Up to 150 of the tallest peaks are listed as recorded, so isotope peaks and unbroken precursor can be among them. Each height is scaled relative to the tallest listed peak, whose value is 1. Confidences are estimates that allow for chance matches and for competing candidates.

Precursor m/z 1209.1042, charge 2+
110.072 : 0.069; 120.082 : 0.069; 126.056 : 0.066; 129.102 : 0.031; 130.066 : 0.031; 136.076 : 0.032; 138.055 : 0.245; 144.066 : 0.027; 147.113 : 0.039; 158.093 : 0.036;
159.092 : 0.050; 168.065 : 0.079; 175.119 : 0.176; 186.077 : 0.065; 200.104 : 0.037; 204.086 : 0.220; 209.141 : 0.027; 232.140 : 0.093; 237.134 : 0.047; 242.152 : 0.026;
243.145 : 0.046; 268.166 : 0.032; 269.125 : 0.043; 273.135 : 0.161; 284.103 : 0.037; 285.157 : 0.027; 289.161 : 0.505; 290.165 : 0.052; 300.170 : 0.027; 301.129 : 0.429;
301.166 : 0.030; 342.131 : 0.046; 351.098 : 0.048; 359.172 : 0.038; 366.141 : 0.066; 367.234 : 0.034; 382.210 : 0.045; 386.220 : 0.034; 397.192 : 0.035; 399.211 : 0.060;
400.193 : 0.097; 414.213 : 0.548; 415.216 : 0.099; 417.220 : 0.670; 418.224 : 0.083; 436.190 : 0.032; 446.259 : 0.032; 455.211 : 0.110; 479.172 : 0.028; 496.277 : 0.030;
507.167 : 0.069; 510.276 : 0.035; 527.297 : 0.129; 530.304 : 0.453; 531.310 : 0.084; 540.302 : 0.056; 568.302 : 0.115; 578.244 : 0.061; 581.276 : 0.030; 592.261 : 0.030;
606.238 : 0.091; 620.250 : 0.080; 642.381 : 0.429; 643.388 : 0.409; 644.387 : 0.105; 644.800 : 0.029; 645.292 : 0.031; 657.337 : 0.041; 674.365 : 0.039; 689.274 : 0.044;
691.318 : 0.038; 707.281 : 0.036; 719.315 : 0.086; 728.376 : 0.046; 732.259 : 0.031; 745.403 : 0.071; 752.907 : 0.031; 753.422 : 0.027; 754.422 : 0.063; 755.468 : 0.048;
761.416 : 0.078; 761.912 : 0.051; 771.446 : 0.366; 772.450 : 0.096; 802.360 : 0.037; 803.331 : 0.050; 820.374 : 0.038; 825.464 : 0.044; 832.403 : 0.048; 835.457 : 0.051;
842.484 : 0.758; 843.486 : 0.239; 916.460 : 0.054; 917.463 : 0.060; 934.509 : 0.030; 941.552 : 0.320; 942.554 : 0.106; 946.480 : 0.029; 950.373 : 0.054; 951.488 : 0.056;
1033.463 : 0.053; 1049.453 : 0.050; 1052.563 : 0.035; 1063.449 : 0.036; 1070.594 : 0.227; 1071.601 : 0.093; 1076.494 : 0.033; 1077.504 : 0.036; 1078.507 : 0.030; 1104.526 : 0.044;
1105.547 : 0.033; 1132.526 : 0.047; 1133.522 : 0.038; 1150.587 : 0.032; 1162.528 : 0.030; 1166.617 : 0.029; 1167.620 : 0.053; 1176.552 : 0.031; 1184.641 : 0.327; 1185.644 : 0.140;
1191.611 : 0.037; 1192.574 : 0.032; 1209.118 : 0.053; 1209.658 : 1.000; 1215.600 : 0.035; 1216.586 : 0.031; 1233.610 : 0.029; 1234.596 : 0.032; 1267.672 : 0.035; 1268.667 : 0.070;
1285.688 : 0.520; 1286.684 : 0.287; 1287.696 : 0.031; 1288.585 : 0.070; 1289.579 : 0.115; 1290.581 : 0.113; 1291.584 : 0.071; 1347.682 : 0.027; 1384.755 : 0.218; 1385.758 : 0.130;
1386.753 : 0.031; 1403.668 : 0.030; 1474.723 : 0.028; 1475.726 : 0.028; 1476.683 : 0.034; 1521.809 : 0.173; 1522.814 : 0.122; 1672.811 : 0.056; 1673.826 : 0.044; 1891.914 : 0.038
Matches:
1. NWLLFAC[+47.9847]HVTNEVAQLIQGGR (prob. 90%)
Mass error: -0.8 ppm
Matched intensity: 61%
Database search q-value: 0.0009
Source protein: Mitochondrial pyruvate carrier 1 (Mpc1, P63030)
Taxon: Mus musculus
Neutral mass: 2416.194 Da
Ion assignments:
m/z 110.07: H immonium
m/z 120.08: F immonium
m/z 158.09: y1-NH3+
m/z 159.09: W immonium
m/z 175.12: y1+
m/z 200.10: int(AQ)
m/z 209.14: int(HV-CO)
m/z 232.14: y2+
m/z 237.13: int(HV)
m/z 273.14: a2+
m/z 284.10: b2-NH3+
m/z 289.16: y3+
m/z 290.17: y3+ M+1
m/z 300.17: int(WL)
m/z 301.13: b2+
m/z 386.22: a3+
m/z 399.21: y4-H2O+
m/z 400.19: y4-NH3+
m/z 414.21: b3+
m/z 415.22: b3+ M+1
m/z 417.22: y4+
m/z 418.22: y4+ M+1
m/z 507.17: int(FAC[+47.9847]H)
m/z 510.28: b4-NH3+
m/z 527.30: b4+
m/z 530.30: y5+
m/z 531.31: y5+ M+1
m/z 657.34: b5-NH3+
m/z 674.37: b5+
m/z 728.38: b6-NH3+
m/z 745.40: b6+
m/z 754.42: y7-NH3+
m/z 761.42: y14++
m/z 761.91: y14++ M+1
m/z 771.45: y7+
m/z 772.45: y7+ M+1
m/z 825.46: y8-NH3+
m/z 842.48: y8+
m/z 843.49: y8+ M+1
m/z 941.55: y9+
m/z 942.55: y9+ M+1
m/z 1033.46: b8+
m/z 1070.59: y10+
m/z 1071.60: y10+ M+1
m/z 1104.53: a9+
m/z 1132.53: b9+
m/z 1133.52: b9+ M+1
m/z 1166.62: y11-H2O+
m/z 1167.62: y11-NH3+
m/z 1184.64: y11+
m/z 1185.64: y11+ M+1
m/z 1267.67: y12-H2O+
m/z 1268.67: y12-NH3+
m/z 1285.69: y12+
m/z 1286.68: y12+ M+1
m/z 1287.70: y12+ M+2
m/z 1384.76: y13+
m/z 1385.76: y13+ M+1
m/z 1386.75: y13+ M+2
m/z 1521.81: y14+
m/z 1522.81: y14+ M+1
m/z 1672.81: y15+
m/z 1673.83: y15+ M+1

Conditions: The sample material stems from Mus musculus. Sample conditions: genotype: wild type; material: kidney; extract: integral membrane fraction (carbonate-extracted); time: adult. The sample was digested using trypsin.